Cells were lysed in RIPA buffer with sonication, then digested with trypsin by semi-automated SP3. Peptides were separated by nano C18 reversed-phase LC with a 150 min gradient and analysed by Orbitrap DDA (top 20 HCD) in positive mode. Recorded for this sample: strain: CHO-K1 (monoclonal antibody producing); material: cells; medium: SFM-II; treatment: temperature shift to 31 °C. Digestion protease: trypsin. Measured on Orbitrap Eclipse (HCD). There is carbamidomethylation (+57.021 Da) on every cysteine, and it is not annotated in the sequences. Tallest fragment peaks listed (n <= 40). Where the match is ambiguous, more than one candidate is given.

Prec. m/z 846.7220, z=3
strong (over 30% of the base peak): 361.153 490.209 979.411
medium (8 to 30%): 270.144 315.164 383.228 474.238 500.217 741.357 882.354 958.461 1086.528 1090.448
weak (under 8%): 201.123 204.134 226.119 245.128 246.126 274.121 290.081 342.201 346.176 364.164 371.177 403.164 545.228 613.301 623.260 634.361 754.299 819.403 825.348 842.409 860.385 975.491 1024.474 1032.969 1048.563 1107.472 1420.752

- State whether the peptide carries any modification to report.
  None to report.

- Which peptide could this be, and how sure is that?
  SLCIPFTPLCELQPGAMCVCGK
Probability correct: 0.99
Other candidates: n/a

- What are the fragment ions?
  - y9, 979.411
- b3, 361.153
- y9^2, 490.209
- int PLCELQ, 741.357
- y10-NH3, 1090.448
- y8, 882.354
- b4, 474.238
- int PLCE, 500.217
- b2, 201.123
- y3, 364.164
- y6, 754.299
- y5, 623.260
- int QP, 226.119
- b7, 819.403
- int PLCEL, 613.301
- int LC-CO, 246.126
- y15^2, 860.385
- int PFT, 346.176
- int PF, 245.128
- y18^2, 1032.969
- y10, 1107.472
- y2, 204.134
- int CE, 290.081
- int LCE, 403.164
- int LC, 274.121

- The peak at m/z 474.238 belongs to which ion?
  The peak at m/z 474.238 belongs to b4, i.e. the first 4 residues (SLCI), charge 1+.

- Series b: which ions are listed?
  b2, b3, b4 and b7.